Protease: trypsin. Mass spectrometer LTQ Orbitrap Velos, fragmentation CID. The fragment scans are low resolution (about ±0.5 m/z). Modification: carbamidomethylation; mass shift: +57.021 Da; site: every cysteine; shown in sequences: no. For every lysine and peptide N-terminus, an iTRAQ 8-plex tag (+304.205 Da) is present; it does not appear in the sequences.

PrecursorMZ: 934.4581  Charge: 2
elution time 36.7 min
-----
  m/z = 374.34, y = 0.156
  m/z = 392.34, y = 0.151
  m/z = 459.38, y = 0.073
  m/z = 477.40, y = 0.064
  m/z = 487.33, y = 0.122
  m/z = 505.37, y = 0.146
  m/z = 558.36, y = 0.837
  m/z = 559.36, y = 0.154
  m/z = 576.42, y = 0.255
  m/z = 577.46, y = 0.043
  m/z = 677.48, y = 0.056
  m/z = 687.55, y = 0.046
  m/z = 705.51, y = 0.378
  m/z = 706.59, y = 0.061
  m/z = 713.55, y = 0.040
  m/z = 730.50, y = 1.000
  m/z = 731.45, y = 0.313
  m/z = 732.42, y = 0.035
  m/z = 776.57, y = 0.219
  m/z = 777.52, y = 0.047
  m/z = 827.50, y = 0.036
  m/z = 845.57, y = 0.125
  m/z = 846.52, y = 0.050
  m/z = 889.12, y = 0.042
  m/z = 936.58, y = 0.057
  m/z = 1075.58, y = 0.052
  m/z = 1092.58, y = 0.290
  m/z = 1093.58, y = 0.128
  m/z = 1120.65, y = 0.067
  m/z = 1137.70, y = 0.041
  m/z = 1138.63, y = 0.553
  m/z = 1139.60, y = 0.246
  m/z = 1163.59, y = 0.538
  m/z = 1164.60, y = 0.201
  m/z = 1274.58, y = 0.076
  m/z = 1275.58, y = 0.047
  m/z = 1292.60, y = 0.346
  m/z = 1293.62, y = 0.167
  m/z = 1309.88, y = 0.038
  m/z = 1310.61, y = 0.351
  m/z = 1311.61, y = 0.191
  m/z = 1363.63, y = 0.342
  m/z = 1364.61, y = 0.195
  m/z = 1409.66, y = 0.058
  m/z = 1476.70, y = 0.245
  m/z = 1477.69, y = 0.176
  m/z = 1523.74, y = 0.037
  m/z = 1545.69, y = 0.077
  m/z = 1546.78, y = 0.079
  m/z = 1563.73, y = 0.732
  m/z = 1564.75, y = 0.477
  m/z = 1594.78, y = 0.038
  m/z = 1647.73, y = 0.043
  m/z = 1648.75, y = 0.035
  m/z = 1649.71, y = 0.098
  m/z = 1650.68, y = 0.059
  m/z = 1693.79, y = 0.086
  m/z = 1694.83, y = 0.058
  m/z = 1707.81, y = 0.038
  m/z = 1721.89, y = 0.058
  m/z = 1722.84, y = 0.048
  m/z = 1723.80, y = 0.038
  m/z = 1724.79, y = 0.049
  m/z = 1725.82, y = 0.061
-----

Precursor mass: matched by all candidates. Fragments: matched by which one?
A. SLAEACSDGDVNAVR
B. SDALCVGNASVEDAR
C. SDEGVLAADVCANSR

Candidate A, SLAEACSDGDVNAVR.

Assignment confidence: 0.99
Peak identities:
b1 392.34
y4 459.38
a2 477.40
b2-H2O 487.33
b2 505.37
y5 558.36
y5+i 559.36
b3 576.42
b3+i 577.46
a4 677.48
b4-H2O 687.55
b4 705.51
b4+i 706.59
y7-NH3 713.55
y7 730.50
y7+i 731.45
b5 776.57
b5+i 777.52
y8-H2O 827.50
y8 845.57
y8+i 846.52
b6 936.58
y10-NH3 1075.58
y10 1092.58
y10+i 1093.58
b8-H2O 1120.65
b8 1138.63
b8+i 1139.60
y11 1163.59
y11+i 1164.60
y12-H2O 1274.58
y12 1292.60
y12+i 1293.62
b10 1310.61
b10+i 1311.61
y13 1363.63
y13+i 1364.61
b11 1409.66
y14 1476.70
y14+i 1477.69
b12 1523.74
b13 1594.78
b14 1693.79
b14+i 1694.83